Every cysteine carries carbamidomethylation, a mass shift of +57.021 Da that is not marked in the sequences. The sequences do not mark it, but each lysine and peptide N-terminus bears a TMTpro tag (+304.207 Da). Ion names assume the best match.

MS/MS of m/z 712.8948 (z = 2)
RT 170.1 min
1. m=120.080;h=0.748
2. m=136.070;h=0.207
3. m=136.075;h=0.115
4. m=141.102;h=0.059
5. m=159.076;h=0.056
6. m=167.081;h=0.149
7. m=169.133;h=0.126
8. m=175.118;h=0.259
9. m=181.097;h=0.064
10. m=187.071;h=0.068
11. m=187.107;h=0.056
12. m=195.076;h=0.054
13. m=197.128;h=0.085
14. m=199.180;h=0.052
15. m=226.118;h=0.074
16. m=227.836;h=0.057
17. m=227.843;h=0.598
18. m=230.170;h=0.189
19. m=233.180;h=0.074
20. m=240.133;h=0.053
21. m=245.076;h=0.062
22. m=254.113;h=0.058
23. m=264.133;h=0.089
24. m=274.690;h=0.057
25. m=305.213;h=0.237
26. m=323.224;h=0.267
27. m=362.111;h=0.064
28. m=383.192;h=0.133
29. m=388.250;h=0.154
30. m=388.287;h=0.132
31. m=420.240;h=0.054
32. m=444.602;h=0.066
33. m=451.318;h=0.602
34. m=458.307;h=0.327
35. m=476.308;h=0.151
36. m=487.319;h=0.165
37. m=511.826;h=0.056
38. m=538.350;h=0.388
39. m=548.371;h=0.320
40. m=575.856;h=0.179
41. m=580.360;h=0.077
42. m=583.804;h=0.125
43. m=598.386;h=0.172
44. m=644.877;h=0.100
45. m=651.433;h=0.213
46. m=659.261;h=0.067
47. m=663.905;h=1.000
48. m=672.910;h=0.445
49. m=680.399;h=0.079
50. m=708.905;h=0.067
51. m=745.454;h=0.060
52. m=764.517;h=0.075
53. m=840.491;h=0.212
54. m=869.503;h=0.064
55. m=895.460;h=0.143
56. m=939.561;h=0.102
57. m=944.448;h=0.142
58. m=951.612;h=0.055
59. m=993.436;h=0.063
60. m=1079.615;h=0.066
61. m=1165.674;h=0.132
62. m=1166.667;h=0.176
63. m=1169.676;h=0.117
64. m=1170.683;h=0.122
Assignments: y1 +R = 175.118; y4 +VLA = 458.307; y8 = 840.491; y9 +V = 939.561; b2-H3PO4 = 487.319; b6-H3PO4 = 869.503; precursor-H3PO4++ = 663.905; PVAD internal = 383.192; intact tag = 305.213
Hits:
- T(+79.97)VPVADVLAR: 0.90
Modifications: phosphorylation on T1
Elemental formula: C54[13C]7H107N14[15N]2O20P
Theoretical neutral mass: 1423.7761 Da
Error: -0.7 ppm
Explained intensity: 24%
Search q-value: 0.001
Organism: Homo sapiens
Neutral mass: 1423.775 Da

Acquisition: The sample was sourced from Homo sapiens. Proteolysis was carried out with trypsin. Fragmentation | HCD.